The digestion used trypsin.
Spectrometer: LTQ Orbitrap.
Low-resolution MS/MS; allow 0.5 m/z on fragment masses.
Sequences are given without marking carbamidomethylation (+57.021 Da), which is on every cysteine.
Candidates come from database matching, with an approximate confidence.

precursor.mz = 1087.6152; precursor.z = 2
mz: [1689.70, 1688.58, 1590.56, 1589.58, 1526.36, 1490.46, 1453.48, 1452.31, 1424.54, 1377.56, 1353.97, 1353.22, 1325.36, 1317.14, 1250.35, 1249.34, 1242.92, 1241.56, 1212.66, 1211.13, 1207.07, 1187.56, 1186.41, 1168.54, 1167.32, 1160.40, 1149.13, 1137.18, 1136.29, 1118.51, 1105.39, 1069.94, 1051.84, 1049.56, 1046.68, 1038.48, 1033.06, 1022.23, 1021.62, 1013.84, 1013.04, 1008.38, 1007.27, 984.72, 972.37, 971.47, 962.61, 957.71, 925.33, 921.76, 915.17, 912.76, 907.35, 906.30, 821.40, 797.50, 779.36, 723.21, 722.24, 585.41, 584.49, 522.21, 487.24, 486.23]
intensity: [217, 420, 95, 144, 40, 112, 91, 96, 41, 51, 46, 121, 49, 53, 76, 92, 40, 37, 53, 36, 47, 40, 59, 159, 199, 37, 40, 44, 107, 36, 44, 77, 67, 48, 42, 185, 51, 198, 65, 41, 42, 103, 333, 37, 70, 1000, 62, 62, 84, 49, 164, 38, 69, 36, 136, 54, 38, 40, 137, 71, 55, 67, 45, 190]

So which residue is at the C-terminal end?
Leucine or isoleucine, symbol L/I.

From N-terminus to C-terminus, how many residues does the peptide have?
20 residues long.

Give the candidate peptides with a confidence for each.
VDSGLIVLQLEWVHVPGVTL
Confidence: very high, 99%

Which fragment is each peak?
971.47 b18++ or y18-H2O++; 1688.58 b15; 1007.27 y9; 1689.70 b15 iso1; 1167.32 b11; 486.23 y5; 1038.48 b10; 1589.58 y14 or b14; 722.24 y7; 821.40 y8; 1490.46 y13; 1136.29 y10; 1008.38 y9 iso1; 1452.31 b13; 1249.34 y11; 1453.48 b13 iso1; 925.33 b9; 1250.35 y11 iso1; 907.35 b9-H2O; 1377.56 y12; 487.24 y5 iso1; 1137.18 y10 iso1; 1424.54 a13; 723.21 y7 iso1; 779.36 b8-H2O